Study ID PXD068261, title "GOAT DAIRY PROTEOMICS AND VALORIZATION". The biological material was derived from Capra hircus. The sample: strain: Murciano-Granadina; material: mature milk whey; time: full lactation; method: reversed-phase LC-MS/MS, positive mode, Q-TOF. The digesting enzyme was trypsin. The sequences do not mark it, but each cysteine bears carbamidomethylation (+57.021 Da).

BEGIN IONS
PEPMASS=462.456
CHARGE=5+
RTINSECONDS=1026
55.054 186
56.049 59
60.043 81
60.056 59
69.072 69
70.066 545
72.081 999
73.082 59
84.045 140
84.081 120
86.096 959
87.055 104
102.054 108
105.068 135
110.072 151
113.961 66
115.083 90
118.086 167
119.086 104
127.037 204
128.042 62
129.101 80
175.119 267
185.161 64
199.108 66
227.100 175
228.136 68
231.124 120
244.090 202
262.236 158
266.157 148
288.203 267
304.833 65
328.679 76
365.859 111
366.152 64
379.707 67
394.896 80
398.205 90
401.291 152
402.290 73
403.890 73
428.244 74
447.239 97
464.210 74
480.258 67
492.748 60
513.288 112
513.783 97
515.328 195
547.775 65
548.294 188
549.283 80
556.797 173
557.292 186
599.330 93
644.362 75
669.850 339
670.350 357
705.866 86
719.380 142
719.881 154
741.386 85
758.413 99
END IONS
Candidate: KHPINHQGLSPEVLNENLLR
Est. probability: 99%
Modifications: none; Elemental formula: C101H166N32O30; Bonds covered: 13 of 19; Observed mass: 2307.244 Da; Specificity: one end was not made by the enzyme; Residues the ladder does not order: K1-H2, P3-G8
Assigned peaks: 72.081 -> immonium V; 86.096 -> immonium L/I; 70.066 -> immonium P; 670.350 -> b12²⁺ M+1; 669.850 -> b12²⁺; 175.119 -> y1; 288.203 -> y2; 244.090 -> internal-NE; 515.328 -> y4; 548.294 -> b10-NH3²⁺; 556.797 -> b10²⁺; 719.881 -> b13²⁺ M+1; 401.291 -> y3; 110.072 -> immonium H; 266.157 -> b2; 719.380 -> b13²⁺; 84.045 -> immonium E-H2O; 84.081 -> immonium K-NH3; 513.288 -> b9²⁺; 102.054 -> immonium E; 87.055 -> immonium N; 758.413 -> y6; 741.386 -> y6-NH3; 60.043 -> immonium S; 644.362 -> y5; 403.890 -> b11³⁺; 228.136 -> internal-IN; 379.707 -> y6²⁺; 304.833 -> b8³⁺